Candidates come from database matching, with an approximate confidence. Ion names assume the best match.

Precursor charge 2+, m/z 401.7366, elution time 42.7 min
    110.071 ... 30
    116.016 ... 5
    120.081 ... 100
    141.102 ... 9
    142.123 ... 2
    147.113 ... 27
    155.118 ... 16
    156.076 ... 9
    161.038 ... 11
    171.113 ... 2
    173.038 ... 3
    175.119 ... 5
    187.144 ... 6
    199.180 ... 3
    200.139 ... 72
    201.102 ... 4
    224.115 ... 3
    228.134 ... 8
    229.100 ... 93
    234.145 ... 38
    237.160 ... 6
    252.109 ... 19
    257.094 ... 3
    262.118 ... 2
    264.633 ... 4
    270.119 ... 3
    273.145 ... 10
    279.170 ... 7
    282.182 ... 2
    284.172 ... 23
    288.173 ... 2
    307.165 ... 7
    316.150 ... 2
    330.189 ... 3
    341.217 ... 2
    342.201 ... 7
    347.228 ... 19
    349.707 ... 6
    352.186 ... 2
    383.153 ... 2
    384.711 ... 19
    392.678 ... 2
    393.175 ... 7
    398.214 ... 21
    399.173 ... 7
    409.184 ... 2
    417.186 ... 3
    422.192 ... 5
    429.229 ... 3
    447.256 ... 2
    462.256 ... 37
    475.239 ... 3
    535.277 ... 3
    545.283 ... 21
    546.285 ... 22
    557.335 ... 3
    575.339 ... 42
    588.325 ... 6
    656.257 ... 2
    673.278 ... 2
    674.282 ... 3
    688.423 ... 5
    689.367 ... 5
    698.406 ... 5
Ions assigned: a2 (200.139); y5 (575.339); y2 (234.145); y4 (462.256); y1 (147.113); y3 (347.228); b2 (228.134); y5-H2O^2+ (279.170); int LLD (342.201); y6 (688.423); y5-H2O (557.335); int DLS (316.150); b3 (341.217); y5^2+ (288.173)
Peptide: NLLDLSK (99%)
Mods: none | Elemental formula: C35H63N9O12 | Calculated monoisotopic mass: 801.4596 Da | Matched intensity: 34% | Bonds covered: 6 of 6 | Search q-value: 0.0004 | Protein match: 5,6-dihydroxyindole-2-carboxylic acid oxidase (TYRP1, P17643) | Residues: 132-138 | Organism: Homo sapiens | Residues whose order the peaks leave open: none

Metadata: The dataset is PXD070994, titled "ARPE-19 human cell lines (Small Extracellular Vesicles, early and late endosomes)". Derived from Homo sapiens. Experimental condition: strain: ARPE-19; material: late endosomes; genotype: wild type. Proteolysis: trypsin. Acquisition instrument: Q Exactive HF.